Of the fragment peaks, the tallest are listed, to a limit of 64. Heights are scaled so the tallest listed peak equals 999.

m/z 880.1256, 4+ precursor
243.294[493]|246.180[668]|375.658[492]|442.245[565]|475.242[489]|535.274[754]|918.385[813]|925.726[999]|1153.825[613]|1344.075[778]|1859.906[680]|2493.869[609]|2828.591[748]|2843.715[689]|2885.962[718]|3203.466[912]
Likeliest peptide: ATADGGGDVSPAAEEC[+57.0215]HSPEEATDLRDEDSSDVK (confidence 0.60)
Measured neutral mass: 3516.473 Da
Marked peaks: 246.18 [y(2)], 535.27 [y(5)], 1344.08 [y(24)^2+]

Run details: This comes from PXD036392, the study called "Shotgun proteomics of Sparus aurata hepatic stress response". The sample originates from Sparus aurata. Conditions of this sample: material: liver; trial: overcrowding; time: 54 days. Cleavage enzyme: trypsin. Instrument used: Q Exactive.